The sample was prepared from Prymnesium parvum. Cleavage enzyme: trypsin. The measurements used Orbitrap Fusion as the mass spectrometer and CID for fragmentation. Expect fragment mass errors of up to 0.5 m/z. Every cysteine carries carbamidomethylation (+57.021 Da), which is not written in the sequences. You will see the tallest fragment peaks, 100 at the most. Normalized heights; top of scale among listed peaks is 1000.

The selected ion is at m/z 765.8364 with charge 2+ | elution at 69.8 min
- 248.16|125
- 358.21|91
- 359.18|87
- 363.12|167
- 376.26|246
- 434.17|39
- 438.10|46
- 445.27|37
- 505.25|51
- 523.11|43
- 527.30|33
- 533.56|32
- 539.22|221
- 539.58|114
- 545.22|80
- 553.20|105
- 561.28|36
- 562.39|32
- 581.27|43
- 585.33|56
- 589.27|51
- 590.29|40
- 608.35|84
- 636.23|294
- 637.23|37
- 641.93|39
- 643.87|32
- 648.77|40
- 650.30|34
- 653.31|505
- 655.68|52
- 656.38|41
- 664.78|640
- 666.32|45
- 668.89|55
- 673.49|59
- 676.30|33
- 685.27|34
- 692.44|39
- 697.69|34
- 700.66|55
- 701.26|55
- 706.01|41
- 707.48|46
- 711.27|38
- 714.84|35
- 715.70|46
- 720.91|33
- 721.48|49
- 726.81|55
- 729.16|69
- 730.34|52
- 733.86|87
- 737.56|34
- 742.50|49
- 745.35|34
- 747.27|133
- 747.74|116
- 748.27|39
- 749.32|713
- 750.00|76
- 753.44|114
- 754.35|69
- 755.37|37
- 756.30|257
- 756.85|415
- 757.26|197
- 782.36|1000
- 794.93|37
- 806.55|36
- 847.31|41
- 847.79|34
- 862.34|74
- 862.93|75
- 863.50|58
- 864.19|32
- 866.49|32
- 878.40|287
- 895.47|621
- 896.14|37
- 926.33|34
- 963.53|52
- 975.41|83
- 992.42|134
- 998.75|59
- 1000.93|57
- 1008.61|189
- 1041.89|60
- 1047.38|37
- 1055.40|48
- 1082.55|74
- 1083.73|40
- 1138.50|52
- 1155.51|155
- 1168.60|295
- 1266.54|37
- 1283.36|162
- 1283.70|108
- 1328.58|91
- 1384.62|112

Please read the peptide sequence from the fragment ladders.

The neutral mass of the precursor (m/z 765.8364, 2+) is 1529.658 Da.

Stepping through the y ions from the C-terminus, beginning from water plus a proton (19.018):
y2 248.16: +229.14 = tentatively D + N, or K/Q + T, order unknown
y3 376.26: +128.10 = K/Q
y4 539.22: +162.96 = Y
y5 653.31: +114.09 = N
y6 782.36: +129.05 = E
y7 895.47: +113.11 = L/I
y8 1008.61: +113.14 = L/I
y9 1168.60: +159.99 = C(+57.02)
y10 1328.58: +159.98 = C(+57.02)
Spacing between the final y ion and MH+: 202.09 = tentatively A + M, or D + S, or T + T, order unknown

The b ions, taken from the N-terminus, build up from a proton (1.007):
b? 363.12: +362.11 = unidentified residues
b? 523.11: +159.99 = C(+57.02)
b? 636.23: +113.12 = L/I
b? 749.32: +113.09 = L/I
b? 878.40: +129.08 = E
b? 992.42: +114.02 = N
b? 1155.51: +163.09 = Y
b? 1384.62: +229.11 = tentatively D + N, or K/Q + T, order unknown
Gap from the last b ion to MH+ - H2O: 128.03 = K/Q

Joining the ladders at b 1384.62 and y 248.16: 101.11 = T

The steps fix (202.09 Da)CCLLENY(K/Q)T(K/Q), where a mass stands for residues that they leave open. Any L could be I.

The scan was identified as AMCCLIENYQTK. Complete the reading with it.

AM accounts for the 202.09 gap (calc. 202.078).
Calculated mass 1529.668 Da; observed 1529.658 Da.

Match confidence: 99%
Matched peaks: 782.36: y6 | 749.32: b6 | 664.78: y10(2+) | 895.47: y7 | 653.31: y5 | 756.85: prec-18(2+) | 1168.60: y9 | 636.23: b5 | 878.40: b7 | 376.26: y3 | 539.22: y4 | 1008.61: y8 | 363.12: b3 | 1155.51: b9 | 992.42: b8 | 248.16: y2 | 1384.62: b11 | 1328.58: y10 | 358.21: y3-18 | 608.35: a5 | 975.41: b8-17 | 1138.50: b9-17 | 523.11: b4 | 637.23: b5 M+1 | 1266.54: b10-17